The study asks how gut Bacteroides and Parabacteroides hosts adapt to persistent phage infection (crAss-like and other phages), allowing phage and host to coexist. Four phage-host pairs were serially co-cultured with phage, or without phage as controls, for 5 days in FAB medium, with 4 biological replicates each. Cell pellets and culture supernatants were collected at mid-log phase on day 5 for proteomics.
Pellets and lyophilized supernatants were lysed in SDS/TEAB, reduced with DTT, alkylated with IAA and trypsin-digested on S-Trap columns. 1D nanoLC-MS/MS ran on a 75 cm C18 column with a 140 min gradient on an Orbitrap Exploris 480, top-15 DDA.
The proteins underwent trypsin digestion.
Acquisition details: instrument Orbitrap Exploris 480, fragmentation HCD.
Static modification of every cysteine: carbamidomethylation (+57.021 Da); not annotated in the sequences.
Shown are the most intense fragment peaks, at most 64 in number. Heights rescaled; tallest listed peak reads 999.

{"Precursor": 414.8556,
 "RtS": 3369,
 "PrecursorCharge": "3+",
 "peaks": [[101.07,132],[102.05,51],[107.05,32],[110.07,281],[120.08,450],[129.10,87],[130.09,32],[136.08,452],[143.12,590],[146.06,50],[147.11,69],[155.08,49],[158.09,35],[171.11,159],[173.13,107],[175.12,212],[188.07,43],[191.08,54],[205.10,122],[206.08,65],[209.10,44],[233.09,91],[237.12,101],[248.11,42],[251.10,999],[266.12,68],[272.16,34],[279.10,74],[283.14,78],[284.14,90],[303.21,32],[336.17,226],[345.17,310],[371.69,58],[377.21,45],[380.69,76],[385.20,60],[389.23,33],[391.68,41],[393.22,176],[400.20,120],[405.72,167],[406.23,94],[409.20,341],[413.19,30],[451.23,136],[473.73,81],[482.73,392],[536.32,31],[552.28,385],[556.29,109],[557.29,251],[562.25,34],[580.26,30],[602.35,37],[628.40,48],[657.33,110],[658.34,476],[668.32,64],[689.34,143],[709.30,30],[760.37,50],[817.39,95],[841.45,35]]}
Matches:
1. DYFGAHTFER: 0.99
Modifications: none
Matched intensity: 58%
Backbone bonds with an ion: 7 of 9
Assignments: a2 (251.10) | Imm-Y (136.08) | Imm-F (120.08) | y8^2 (482.73) | y4 (552.28) | y7^2 (409.20) | y5^2 (345.17) | Imm-H (110.07) | y5-H2O^2 (336.17) | y1 (175.12) | y5 (689.34) | y3 (451.23) | internal FG (205.10) | y7-H2O^2 (400.20) | y7 (817.39) | y8-H2O^2 (473.73) | y6^2 (380.69) | b2 (279.10) | internal GAH (266.12) | y6-H2O^2 (371.69) | Imm-E (102.05) | y6 (760.37) | internal AH (209.10) | y1-NH3 (158.09) | internal FGAH (413.19)
Probably co-isolated: GLTYAFR, charge 2, m/z 414.22; its peaks: b2 (171.11) | b3 (272.16) | y3 (393.22) | y4 (556.29) | y5 (657.33)